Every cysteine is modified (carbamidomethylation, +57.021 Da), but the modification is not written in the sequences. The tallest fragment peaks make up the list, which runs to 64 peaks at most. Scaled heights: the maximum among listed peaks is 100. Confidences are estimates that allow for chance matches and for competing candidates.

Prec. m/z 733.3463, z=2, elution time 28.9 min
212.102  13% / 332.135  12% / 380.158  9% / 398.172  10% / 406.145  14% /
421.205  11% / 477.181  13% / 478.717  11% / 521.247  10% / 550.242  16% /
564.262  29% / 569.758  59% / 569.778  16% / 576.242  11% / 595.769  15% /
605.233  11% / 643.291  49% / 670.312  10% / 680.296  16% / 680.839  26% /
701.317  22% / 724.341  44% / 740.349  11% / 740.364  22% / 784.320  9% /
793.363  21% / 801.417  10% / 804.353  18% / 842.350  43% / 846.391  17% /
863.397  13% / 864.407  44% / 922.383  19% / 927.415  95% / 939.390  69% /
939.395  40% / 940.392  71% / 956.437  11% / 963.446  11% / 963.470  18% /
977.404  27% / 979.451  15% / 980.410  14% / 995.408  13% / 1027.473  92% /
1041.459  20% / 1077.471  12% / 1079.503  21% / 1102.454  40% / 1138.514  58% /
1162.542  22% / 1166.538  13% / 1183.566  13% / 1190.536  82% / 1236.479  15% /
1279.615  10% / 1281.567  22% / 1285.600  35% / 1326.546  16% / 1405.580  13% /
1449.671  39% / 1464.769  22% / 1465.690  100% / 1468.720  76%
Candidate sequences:
#1 ALDSYDKAYYVGT [99%]
Formula: C67H96N14O23; Intensity explained: 31%; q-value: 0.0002; Protein match: D-galactose/methyl-galactoside binding periplasmic protein MglB (mglB, P0AEE5); Protein positions: 121-133; Species: Escherichia coli
Fragment assignments:
212.102  13% ? / 332.135  12% ? / 380.158  9% ? / 398.172  10% internal AYY / 406.145  14% ? /
421.205  11% y4-H2O / 477.181  13% ? / 478.717  11% ? / 521.247  10% ? / 550.242  16% b5 /
564.262  29% ? / 569.758  59% ? / 569.778  16% ? / 576.242  11% ? / 595.769  15% b10++ /
605.233  11% ? / 643.291  49% ? / 670.312  10% ? / 680.296  16% ? / 680.839  26% ? /
701.317  22% ? / 724.341  44% prec-H2O++ / 740.349  11% ? / 740.364  22% ? / 784.320  9% ? /
793.363  21% b7 / 801.417  10% y7 / 804.353  18% ? / 842.350  43% ? / 846.391  17% b8-H2O /
863.397  13% ? / 864.407  44% b8 / 922.383  19% ? / 927.415  95% ? / 939.390  69% ? /
939.395  40% ? / 940.392  71% ? / 956.437  11% ? / 963.446  11% ? / 963.470  18% ? /
977.404  27% ? / 979.451  15% ? / 980.410  14% ? / 995.408  13% ? / 1027.473  92% b9 /
1041.459  20% ? / 1077.471  12% ? / 1079.503  21% y9 / 1102.454  40% ? / 1138.514  58% ? /
1162.542  22% a10 / 1166.538  13% y10 / 1183.566  13% ? / 1190.536  82% b10 / 1236.479  15% ? /
1279.615  10% ? / 1281.567  22% y11 / 1285.600  35% ? / 1326.546  16% ? / 1405.580  13% ? /
1449.671  39% ? / 1464.769  22% ? / 1465.690  100% prec / 1468.720  76% ?

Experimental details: Species listed for the study: Saccharomyces cerevisiae and Escherichia coli str. K-12 substr. W3110. The study develops a workflow to enrich newly synthesised proteins labelled by BONCAT (azidohomoalanine) using click chemistry and streptavidin affinity capture for metaproteomics. It was tested on a mixture of AHA-labelled E. coli shifted from glucose to lactose and unlabelled yeast. It was then applied to a laboratory biogas reactor community shifted from glucose to ethanol. The peptides result from digestion with trypsin. Mass spectrometer used: Bruker Daltonics timsTOF series.